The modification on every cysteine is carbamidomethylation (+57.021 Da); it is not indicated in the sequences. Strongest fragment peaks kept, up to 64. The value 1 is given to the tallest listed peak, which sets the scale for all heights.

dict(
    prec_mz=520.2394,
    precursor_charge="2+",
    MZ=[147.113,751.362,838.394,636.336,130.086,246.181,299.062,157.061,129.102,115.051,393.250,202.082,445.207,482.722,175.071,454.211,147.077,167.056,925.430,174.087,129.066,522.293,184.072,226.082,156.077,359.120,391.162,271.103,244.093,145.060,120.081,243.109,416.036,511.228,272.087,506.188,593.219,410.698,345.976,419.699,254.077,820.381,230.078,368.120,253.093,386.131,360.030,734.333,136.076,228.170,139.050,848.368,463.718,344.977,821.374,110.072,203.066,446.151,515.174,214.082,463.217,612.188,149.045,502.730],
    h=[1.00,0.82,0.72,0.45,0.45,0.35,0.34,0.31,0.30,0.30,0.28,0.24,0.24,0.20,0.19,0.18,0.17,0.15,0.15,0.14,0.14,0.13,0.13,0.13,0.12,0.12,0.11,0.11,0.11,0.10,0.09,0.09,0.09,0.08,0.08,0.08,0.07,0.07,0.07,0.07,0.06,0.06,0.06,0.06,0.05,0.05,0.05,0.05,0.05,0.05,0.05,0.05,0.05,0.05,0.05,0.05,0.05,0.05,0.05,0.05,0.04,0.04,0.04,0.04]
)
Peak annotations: {"b2": 115.051, "immonium F": 120.081, "y1-H2O": 129.102, "y1-NH3": 130.086, "int. GS": 145.060, "int. SS-CO": 147.077, "y1": 147.113, "int. SS-H2O": 157.061, "a3": 174.087, "int. SS": 175.071, "b3-H2O": 184.072, "b3": 202.082, "int. SD": 203.066, "int. NE-H2O": 226.082, "y2-H2O": 228.170, "int. DN": 230.078, "int. NE": 244.093, "y2": 246.181, "b4-H2O": 271.103, "int. DNE": 359.120, "b5-H2O": 386.131, "int. NEF": 391.162, "y3": 393.250, "y7-H2O++": 410.698, "y7++": 419.699, "int. SDNE": 446.151, "y8-H2O++": 454.211, "y8++": 463.217, "y8++ iso1": 463.718, "y9-H2O++": 482.722, "int. DNEF": 506.188, "precursor-H2O++": 511.228, "y4": 522.293, "y5": 636.336, "y6-NH3": 734.333, "y6": 751.362, "y7-H2O": 820.381, "y7-NH3": 821.374, "y7": 838.394, "y8": 925.430}
Peptide candidates:
* GGSSDNEFVK (prob. 0.99)
Chemical formula: C43H66N12O18; Theoretical neutral mass: 1038.4618 Da; Explained intensity: 80%; Protein match: Alkyl hydroperoxide reductase C (C7S16_1087, A0AAW9CZJ1); Protein positions: 80-89; Protein's organism: Burkholderia thailandensis; Cleavage: one end was not made by the enzyme

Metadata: Species listed for the study: Homo sapiens and Burkholderia thailandensis. Sample details: extract: total lysate (input); fraction: gel band 9. Digestion was done with trypsin. Measurements were performed with Q Exactive as the instrument.